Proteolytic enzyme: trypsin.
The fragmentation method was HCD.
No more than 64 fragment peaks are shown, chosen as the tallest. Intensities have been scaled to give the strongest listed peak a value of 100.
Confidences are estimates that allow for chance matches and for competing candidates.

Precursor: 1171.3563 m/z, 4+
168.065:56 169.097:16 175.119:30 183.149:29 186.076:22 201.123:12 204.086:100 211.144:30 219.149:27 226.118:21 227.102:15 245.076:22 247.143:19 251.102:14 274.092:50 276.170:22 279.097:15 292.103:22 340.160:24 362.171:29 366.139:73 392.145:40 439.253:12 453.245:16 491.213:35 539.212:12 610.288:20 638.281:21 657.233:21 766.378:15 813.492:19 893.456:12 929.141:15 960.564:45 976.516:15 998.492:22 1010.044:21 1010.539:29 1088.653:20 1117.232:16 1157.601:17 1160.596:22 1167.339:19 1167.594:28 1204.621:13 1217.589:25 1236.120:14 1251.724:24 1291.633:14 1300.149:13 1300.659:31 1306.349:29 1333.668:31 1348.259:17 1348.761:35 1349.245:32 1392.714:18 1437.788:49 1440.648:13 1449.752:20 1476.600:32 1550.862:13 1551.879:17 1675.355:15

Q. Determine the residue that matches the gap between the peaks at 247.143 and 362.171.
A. A residue mass of 115.027, that of aspartate (D), matches the observed gap of 115.028.

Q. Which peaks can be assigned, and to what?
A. y1 (175.119) | a2 (219.149) | b2 (247.143) | internal-PQN (340.160) | b3 (362.171) | internal-FDE (392.145) | internal-PLVE (439.253) | internal-PQNL (453.245) | b4 (491.213) | internal-FDEF (539.212) | a5 (610.288) | b5 (638.281) | b6 (766.378) | y7 (813.492) | b15^2 (893.456) | y8 (960.564) | b8 (976.516) | y9 (1088.653) | y27^3 (1117.232) | b10 (1204.621) | y20^2 (1236.120) | y10 (1251.724) | y21-NH3^2 (1291.633) | y21^2 (1300.149) | y21^2 13C (1300.659) | y32^3 (1306.349) | b11 (1333.668) | y22^2 (1392.714) | y12 (1437.788) | y13 (1550.862) | y27^2 (1675.355)

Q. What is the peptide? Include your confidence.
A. VFDEFKPLVEEPQNLIK(cam)QNC(cam)ELFEQLGEYKFQNALLVR (0.85); alternatively anything else (0.15)